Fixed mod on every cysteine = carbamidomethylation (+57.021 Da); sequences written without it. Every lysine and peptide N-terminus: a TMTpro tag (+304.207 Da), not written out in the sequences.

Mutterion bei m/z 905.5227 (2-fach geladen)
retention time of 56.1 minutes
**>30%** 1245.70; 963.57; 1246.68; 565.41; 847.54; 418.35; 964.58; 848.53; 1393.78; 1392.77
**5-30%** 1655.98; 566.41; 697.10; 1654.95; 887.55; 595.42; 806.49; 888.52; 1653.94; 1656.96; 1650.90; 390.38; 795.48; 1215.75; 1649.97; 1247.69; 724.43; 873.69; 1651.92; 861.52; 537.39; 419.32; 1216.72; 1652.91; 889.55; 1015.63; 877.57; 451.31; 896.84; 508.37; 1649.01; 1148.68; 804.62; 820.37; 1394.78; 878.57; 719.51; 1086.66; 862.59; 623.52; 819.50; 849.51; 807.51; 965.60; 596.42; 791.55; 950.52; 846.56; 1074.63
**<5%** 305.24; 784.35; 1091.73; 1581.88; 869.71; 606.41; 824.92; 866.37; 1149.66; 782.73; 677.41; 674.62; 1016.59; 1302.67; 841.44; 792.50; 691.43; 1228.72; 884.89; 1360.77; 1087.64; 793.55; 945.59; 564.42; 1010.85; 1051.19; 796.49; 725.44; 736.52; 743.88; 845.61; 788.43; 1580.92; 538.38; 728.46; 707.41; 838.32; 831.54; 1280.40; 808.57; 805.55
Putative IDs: {"LFPGQPAAESGK": "99%"}
Elemental formula: C70[13C]14H134N16[15N]4O23
Error: +1.5 ppm
Protein match: Tyrosine-protein phosphatase non-receptor type 13 (PTPN13, Q12923)
Protein's organism: Homo sapiens
Residues the ladder does not order: P6-A7
What each peak is:
y1: 451.31
y2: 508.37
y3: 595.42
y4: 724.43
y5: 795.48
y7: 963.57
y8: 1091.73
y9: 1148.68
y10: 1245.70
y10++: 623.52
y11: 1392.77
y11++: 697.10
b1: 418.35
b2: 565.41
b4: 719.51
b5: 847.54
b7: 1015.63
b8: 1086.66
b9: 1215.75
b10: 1302.67
y4-NH3: 707.41
y7-H2O: 945.59
y8-NH3: 1074.63
y10-NH3: 1228.72
a1: 390.38
a2: 537.39
a4: 691.43
a5: 819.50
precursor-H2O++: 896.84
b1 isotope: 419.32
b2 isotope: 566.41
y3 isotope: 596.42
y4 isotope: 725.44
y5 isotope: 796.49
b5 isotope: 848.53
y7 isotope: 964.58
b7 isotope: 1016.59
b8 isotope: 1087.64
y9 isotope: 1149.66
b9 isotope: 1216.72
y10 isotope: 1246.68
y11 isotope: 1393.78

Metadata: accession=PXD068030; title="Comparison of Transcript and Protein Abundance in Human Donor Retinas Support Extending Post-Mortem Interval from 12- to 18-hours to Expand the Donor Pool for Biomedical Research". The material is from Homo sapiens. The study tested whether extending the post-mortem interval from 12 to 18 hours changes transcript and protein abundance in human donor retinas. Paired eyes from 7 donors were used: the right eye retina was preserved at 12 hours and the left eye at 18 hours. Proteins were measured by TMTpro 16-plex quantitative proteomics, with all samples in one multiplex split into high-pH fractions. The sample: material: retina (macular punch inferior to fovea); mixed in multiplex: post-mortem interval 12 h and 18 h, 7 donors; fraction: high pH fraction 31% acetonitrile. The digesting enzyme was trypsin. Spectra from Orbitrap Eclipse, fragmentation method CID. The fragment scans are low resolution (about ±0.5 m/z).